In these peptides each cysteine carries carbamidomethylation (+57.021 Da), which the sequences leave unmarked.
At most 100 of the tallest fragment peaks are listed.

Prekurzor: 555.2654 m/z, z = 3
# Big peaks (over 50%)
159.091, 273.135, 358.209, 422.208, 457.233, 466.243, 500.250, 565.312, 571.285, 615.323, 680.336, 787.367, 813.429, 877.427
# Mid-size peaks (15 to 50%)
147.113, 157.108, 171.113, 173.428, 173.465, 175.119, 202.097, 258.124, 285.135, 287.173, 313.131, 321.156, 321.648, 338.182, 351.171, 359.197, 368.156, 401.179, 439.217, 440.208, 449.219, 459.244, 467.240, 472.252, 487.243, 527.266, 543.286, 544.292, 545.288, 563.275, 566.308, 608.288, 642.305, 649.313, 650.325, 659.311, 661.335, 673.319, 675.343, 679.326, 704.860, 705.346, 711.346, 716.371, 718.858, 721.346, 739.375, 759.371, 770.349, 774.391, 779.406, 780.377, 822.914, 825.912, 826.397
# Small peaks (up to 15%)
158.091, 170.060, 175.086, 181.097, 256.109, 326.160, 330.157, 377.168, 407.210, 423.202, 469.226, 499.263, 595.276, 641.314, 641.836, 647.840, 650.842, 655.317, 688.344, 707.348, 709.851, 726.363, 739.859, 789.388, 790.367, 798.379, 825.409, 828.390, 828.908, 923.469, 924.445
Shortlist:
#1 NWRW(ox)QPTAWAGM(ox)K, 90%
Molecular formula: C76H106N22O19S
Calculated monoisotopic mass: 1662.7725 Da
Error: +1.1 ppm
Intensity explained: 40%
Bond coverage: 9 of 12
From protein: Major outer membrane protein (HMPREF0397_1003, D5RCR8)
Observed mass: 1662.774 Da
Ions assigned:
mz,ion
147.113,y1
159.091,immonium W
273.135,a2
287.173,y3-CH4SO
321.648,b4-NH3++
330.157,b4++
351.171,y3
358.209,y4-CH4SO
422.208,y4
439.217,y8++
440.208,b3-NH3
457.233,b3
487.243,internal-RW(ox)Q
527.266,internal-PTAWA
544.292,y5-CH4SO
595.276,y10-H2O++
608.288,y5
615.323,y6-CH4SO
659.311,b4
673.319,internal-WRW(ox)Q
679.326,y6
716.371,y7-CH4SO
759.371,a5
780.377,y7
787.367,b5
813.429,y8-CH4SO
877.427,y8

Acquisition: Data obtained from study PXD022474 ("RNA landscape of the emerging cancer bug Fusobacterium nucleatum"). Source species: Fusobacterium nucleatum subsp. nucleatum ATCC 23726. Recorded for this sample: strain: ATCC 23726. enzyme=trypsin. Precursors were fragmented using HCD; instrument: Orbitrap Fusion.